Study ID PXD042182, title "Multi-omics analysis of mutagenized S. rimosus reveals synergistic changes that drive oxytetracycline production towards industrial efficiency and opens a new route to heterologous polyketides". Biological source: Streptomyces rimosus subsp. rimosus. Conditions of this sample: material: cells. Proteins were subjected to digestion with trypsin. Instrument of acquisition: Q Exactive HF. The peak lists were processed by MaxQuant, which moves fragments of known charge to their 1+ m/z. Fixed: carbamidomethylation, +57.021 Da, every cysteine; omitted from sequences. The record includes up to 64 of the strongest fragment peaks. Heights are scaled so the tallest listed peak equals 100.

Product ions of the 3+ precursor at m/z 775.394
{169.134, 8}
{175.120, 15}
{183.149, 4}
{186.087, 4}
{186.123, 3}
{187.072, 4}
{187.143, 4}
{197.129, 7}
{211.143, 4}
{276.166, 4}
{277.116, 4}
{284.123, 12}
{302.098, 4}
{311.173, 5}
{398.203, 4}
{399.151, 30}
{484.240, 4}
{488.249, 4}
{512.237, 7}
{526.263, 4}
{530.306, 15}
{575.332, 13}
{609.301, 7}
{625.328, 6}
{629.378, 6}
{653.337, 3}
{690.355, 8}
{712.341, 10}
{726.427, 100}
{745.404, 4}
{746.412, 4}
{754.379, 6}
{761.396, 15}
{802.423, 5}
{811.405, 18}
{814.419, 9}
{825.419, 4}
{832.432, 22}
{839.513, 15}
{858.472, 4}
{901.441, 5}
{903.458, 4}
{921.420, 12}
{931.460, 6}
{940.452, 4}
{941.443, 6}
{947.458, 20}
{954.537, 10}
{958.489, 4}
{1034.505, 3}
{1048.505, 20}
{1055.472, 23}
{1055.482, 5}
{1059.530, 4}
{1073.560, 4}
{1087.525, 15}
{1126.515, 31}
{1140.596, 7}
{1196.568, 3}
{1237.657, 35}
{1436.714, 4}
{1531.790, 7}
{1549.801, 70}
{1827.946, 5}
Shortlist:
- WPAAASQVFEPGEDLPVGQAVR (99%)
Mods: none
Share of listed intensity explained: 47%
Backbone bonds with an ion: 12 of 21
Organism: Streptomyces rimosus
Measured neutral mass: 2323.160 Da
Stretches of unproven order: W1-A5, S6-Q7, G12-E13, G18-V21
Assignments: 175.120: y1+, 530.306: y5+, 629.378: y6+, 726.427: y7+, 839.513: y8+, 954.537: y9+, 1140.596: y11+, 1237.657: y12+, 1827.946: y17+, 712.341: b7+, 811.405: b8+, 958.489: b9+, 1087.525: b10+, 940.452: b9-H2O+, 941.443: b9-NH3+, 1059.530: a10+, 284.123: internal EPG, 302.098: internal GED, 311.173: internal PAAA, 398.203: internal PAAAS, 399.151: internal PGED, 512.237: internal PGEDL, 526.263: internal PAAASQ